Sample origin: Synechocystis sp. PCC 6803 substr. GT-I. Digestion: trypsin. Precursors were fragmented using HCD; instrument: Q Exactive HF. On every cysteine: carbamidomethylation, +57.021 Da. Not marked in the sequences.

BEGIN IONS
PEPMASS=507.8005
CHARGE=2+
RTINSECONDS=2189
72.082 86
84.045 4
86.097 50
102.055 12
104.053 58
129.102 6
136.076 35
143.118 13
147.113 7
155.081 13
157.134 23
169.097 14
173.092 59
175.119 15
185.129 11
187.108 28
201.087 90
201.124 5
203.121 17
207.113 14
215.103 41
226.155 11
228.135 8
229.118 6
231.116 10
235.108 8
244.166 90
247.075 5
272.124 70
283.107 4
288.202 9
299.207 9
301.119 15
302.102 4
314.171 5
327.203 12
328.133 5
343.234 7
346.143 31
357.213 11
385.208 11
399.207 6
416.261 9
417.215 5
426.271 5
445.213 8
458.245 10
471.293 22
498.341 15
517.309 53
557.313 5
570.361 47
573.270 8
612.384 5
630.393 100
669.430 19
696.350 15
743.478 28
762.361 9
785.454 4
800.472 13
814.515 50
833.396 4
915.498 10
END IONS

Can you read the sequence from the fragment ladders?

The precursor, m/z 507.8005 with charge state 2+, has neutral mass 1013.586 Da.

Beginning at water plus a proton (19.018), read the y ions from the C-terminus:
y1 175.119: +156.101 = R
y2 288.202: +113.083 = L/I
y3 416.261: +128.059 = Q
y4 517.309: +101.048 = T
y5 630.393: +113.084 = L/I
y6 743.478: +113.085 = L/I
y7 814.515: +71.037 = A
Last y ion to whole peptide (MH+): 200.08 = a gap consistent with A + E

Starting from a proton (1.007), the b series reads from the N-terminus:
b2 201.087: +200.080 = a gap consistent with A + E
b3 272.124: +71.037 = A
b4 385.208: +113.084 = L/I

Combined: {200.080}ALLTQLR. These steps give only the mass of each gap. Any L could be I.

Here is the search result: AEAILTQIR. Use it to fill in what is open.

AE weighs 200.080, for the gap of 200.080.
The whole peptide comes to 1013.587 Da, against 1013.586 measured.

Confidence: 0.99
Assigned peaks: immonium E-H2O 84.045, immonium L/I 86.097, immonium E 102.055, a2 173.092, y1 175.119, b2 201.087, b3 272.124, y2 288.202, internal EAI 314.171, a4 357.213, b4 385.208, y3 416.261, y4 517.309, y5-H2O 612.384, y5 630.393, y6 743.478, y7 814.515
Likely also present: VDMVVGAVPK (2+), giving y1 147.113, b2 215.103, y2 244.166, y3 343.234, b3 346.143, b4 445.213, y5 471.293, y6 570.361, y7 669.430, y8 800.472, y9 915.498